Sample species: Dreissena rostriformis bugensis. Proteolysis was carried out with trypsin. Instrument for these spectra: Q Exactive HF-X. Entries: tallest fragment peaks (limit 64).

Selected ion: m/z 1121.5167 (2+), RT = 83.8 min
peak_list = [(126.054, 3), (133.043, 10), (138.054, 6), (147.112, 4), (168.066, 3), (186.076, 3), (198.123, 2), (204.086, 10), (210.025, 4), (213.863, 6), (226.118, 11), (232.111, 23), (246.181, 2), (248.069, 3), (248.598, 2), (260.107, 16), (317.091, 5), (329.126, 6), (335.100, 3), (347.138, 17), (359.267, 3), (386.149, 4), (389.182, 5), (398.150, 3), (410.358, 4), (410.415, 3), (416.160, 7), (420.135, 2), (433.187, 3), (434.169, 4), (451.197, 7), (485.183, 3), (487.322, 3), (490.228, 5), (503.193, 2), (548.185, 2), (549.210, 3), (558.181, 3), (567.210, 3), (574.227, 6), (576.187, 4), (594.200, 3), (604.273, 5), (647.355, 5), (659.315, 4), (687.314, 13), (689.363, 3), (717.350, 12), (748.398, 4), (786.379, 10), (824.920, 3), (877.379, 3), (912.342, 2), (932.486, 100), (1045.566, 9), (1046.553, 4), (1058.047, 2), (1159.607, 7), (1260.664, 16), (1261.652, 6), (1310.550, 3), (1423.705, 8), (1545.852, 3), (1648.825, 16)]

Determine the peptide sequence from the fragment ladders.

The precursor m/z of 1121.5167 at charge 2+ translates to a neutral mass of 2241.019 Da.

y ladder, read from the C-terminal end, beginning with water plus a proton (19.018):
y1 147.112: +128.094 = K
y2 246.181: +99.069 = V
y3 359.267: +113.086 = L/I
y4 487.322: +128.055 = Q
y5 647.355: +160.033 = C(+57.02)
y6 748.398: +101.043 = T
y8 932.486: +184.088 = perhaps P + S (order unknown)
y9 1045.566: +113.080 = L/I
y10 1159.607: +114.041 = N
y11 1260.664: +101.057 = T
y? 1648.825: +388.161 = a gap, left open
Mass difference, last y ion to MH+: 593.20 = a gap, left open

Beginning at a proton (1.007), read the b ions from the N-terminus:
b2 260.107: +259.100 = perhaps C(+57.02) + V, or M + Q (order unknown)
b3 347.138: +87.031 = S
b4 434.169: +87.031 = S
b5 594.200: +160.031 = C(+57.02)
b? 1310.550: +716.350 = a gap, left open

That gives [gap 259.100]SSC(+57.02)[gap 388.161]TNL[gap 184.088]TC(+57.02)QLVK; these steps do not settle the rest. L stands for leucine or isoleucine, which have the same mass.

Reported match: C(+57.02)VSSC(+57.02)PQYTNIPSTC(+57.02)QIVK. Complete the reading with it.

C(+57.02)V weighs 259.099, for the gap of 259.100.
PQY weighs 388.175, for the gap of 388.161.
PS weighs 184.085, for the gap of 184.088.
Peptide mass: 2241.023 Da (calculated).

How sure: near certain
Ions assigned: a1+ = 133.043; y1+ = 147.112; int(PQ-CO) = 198.123; int(PQ) = 226.118; a2+ = 232.111; y2+ = 246.181; int(SC(+57.02)) = 248.069; b2+ = 260.107; int(SSC(+57.02)-H2O) = 317.091; b3-H2O+ = 329.126; int(SSC(+57.02)) = 335.100; b3+ = 347.138; y3+ = 359.267; int(C(+57.02)PQ) = 386.149; int(PQY) = 389.182; b4-H2O+ = 416.160; b4+ = 434.169; y4+ = 487.322; int(PQYT) = 490.228; int(C(+57.02)PQY) = 549.210; int(PSTC(+57.02)Q) = 574.227; b5-H2O+ = 576.187; b5+ = 594.200; int(PQYTN) = 604.273; y5+ = 647.355; int(PSTC(+57.02)QI) = 687.314; int(PQYTNI) = 717.350; y6+ = 748.398; y14++ = 824.920; y8+ = 932.486; y9+ = 1045.566; y10+ = 1159.607; y11+ = 1260.664; b11+ = 1310.550; y12+ = 1423.705; y14+ = 1648.825